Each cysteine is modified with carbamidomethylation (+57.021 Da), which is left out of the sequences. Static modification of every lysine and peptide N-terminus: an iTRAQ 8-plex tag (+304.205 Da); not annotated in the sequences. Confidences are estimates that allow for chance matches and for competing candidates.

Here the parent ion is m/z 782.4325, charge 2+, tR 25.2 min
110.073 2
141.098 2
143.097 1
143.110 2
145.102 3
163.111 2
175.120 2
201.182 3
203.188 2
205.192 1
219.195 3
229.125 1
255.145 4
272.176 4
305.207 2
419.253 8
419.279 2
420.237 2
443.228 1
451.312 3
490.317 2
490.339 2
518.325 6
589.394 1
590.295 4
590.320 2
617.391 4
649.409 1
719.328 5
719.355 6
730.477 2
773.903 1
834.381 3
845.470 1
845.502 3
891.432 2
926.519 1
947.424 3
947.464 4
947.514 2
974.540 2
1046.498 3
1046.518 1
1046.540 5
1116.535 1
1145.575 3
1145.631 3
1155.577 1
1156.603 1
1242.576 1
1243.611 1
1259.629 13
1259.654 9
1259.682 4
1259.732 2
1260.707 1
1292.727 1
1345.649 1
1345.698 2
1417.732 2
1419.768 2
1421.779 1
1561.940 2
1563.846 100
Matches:
1. NVVLDEFGNPR [confident, 99%]
Modifications: only the fixed ones
Formula: C62[13C]7H110N19[15N]O21
Calculated mass: 1562.8360 Da
Mass error: +9.3 ppm
Intensity explained: 60%
Bond coverage: 9 of 10
Stretches of unproven order: G8-N9
Assigned peaks:
175.120 → y1
272.176 → y2
443.228 → y4
590.295 → y5
719.355 → y6
834.381 → y7
947.464 → y8
1046.518 → y9
1145.575 → y10
419.253 → b1
518.325 → b2
617.391 → b3
730.477 → b4
845.502 → b5
974.540 → b6
255.145 → y2-NH3
490.339 → a2
589.394 → a3
773.903 → p-NH3^2
1563.846 → p

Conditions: Organism(s): Arachis hypogaea. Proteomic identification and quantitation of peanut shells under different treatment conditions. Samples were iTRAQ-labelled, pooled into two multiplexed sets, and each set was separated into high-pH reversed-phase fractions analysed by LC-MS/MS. Experimental condition: run type: fraction series; material: shell; extract: high-pH reversed-phase peptide fraction; itraq channels: mixed treatment conditions. Protease used: trypsin. The mass spectrometer was TripleTOF 5600.